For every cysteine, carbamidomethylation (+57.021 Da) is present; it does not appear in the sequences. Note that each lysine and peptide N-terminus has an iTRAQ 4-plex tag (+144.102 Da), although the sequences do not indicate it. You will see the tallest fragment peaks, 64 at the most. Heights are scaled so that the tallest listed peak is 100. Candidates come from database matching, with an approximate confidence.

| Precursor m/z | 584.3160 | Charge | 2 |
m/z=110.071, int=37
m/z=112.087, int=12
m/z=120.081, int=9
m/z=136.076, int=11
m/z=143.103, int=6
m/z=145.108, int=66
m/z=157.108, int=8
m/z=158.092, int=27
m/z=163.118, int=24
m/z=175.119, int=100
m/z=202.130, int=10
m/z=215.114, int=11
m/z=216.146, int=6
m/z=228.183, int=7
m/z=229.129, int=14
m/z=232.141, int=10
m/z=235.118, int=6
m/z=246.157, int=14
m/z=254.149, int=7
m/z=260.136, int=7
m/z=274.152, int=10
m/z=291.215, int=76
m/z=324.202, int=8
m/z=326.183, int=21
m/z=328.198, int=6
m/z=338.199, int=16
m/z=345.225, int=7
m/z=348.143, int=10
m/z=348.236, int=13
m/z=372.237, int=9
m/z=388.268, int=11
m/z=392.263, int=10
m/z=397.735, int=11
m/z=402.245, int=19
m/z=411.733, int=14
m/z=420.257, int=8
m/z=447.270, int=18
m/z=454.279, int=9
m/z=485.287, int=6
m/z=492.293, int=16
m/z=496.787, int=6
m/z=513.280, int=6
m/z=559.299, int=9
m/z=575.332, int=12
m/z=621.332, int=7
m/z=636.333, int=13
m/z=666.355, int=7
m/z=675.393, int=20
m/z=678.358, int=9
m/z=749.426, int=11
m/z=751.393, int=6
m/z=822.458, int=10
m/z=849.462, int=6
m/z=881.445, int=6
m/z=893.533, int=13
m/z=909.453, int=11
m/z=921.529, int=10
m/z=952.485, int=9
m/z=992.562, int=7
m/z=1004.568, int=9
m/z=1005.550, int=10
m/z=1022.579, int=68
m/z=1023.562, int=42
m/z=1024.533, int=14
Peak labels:
- y1, 175.12
- y2, 246.16
- y3, 345.23
- y6, 666.36
- y8, 881.45
- y9, 952.49
- b1, 216.15
- b5, 559.30
- y1-H2O, 157.11
- y1-NH3, 158.09
- y2-NH3, 229.13
- y3-NH3, 328.20
- Imm-R-NH3, 112.09
- Imm-Y, 136.08
- intact tag, 145.11
Candidate peptides:
* AASQGYTVAR | 0.99
Intensity explained: 30% | Organism: Mus musculus

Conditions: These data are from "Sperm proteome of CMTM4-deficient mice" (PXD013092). The sample analysed here came from Mus musculus. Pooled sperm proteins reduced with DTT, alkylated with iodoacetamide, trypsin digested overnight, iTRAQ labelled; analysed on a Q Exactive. Recorded for this sample: material: sperm; itraq mix: Cmtm4 knockout and wild type. Proteins were digested with trypsin. Instrument of acquisition: Q Exactive.